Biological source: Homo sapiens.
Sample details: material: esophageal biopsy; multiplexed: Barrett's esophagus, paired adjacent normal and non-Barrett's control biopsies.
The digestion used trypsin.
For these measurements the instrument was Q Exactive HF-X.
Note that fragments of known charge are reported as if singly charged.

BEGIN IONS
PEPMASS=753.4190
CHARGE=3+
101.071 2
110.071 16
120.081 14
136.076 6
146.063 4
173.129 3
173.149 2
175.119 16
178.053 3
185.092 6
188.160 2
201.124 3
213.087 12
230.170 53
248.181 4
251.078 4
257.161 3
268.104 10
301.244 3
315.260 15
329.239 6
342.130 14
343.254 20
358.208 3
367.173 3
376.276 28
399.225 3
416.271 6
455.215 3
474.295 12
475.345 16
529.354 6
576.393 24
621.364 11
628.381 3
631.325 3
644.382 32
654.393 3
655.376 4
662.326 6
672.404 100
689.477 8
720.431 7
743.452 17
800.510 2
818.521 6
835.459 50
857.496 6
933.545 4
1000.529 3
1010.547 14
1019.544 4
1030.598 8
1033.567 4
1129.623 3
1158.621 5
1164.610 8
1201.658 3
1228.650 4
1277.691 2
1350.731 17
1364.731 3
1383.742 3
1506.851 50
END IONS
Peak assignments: {"230.170": "cleaved tag", "644.382": "b4", "376.276": "y1", "576.393": "y3", "743.452": "b5", "110.071": "imm(H)", "475.345": "y2", "342.130": "int PDE", "1010.547": "b7", "120.081": "imm(F)", "1030.598": "y7", "689.477": "y4", "529.354": "b3", "857.496": "b6", "818.521": "y5", "329.239": "b1", "416.271": "b2", "1228.650": "b9", "933.545": "y6", "1129.623": "p++", "455.215": "int PDEL", "367.173": "int VNH[+15.9949]", "1383.742": "y10-H2O", "301.244": "a1", "800.510": "y5-H2O"}
Leading candidate: [+229.1629]-VSLDVNH[+15.9949]FAPDELTVK[+229.1629] - probable
Elemental formula: C96[13C]8H166N22[15N]2O31
Theoretical neutral mass: 2257.2360 Da
Matched intensity: 42%
Backbone bonds with an ion: 14 of 15
Protein match: Heat shock protein beta-1 (HSPB1, P04792)
Protein positions: 97-112
Taxon: Homo sapiens
Measured neutral mass: 2257.235 Da
Order taken from the database: F8-A9